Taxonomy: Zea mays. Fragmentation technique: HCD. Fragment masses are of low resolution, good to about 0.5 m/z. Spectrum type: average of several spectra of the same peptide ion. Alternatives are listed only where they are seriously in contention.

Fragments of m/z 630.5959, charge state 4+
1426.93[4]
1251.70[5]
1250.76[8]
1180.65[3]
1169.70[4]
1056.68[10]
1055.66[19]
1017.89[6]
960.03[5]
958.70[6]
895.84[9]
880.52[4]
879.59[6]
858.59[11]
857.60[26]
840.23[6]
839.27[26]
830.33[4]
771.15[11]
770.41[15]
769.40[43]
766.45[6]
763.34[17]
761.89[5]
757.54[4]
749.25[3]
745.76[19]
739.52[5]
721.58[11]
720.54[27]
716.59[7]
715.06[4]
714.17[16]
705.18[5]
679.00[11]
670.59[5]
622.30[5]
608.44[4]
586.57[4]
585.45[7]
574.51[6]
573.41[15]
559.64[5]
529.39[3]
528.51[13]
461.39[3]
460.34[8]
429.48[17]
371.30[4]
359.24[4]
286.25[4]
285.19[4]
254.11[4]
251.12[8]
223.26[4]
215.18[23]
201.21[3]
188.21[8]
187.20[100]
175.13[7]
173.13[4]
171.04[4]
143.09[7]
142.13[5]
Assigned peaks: 175.13 y1 | 359.24 y3 | 460.34 y4 | 573.41 y5 | 720.54 y6 | 857.60 y7 | 429.48 y7++ | 958.70 y8 | 1055.66 y9 | 528.51 y9++ | 1169.70 y10 | 585.45 y10++ | 670.59 y12++ | 1426.93 y13 | 714.17 y13++ | 839.27 y15++ | 895.84 y16++ | 960.03 y17++ | 1017.89 y18++ | 679.00 y18+++ | 745.76 y20+++ | 769.40 y21+++ | 215.18 b2 | 286.25 b3 | 1180.65 b11 | 187.20 a2 | 461.39 y4 isotope | 574.51 y5 isotope | 721.58 y6 isotope | 858.59 y7 isotope | 1056.68 y9 isotope
Best match: TLASLDELHLSGLNPTHFLTALR (very strong, 99%)
Modifications: none; Molecular formula: C113H183N31O34; Intensity explained: 71%; Bond coverage: 17 of 22; Residues whose order the peaks leave open: T1-L2, S4-L5, H9-L10, G12-L13, A21-L22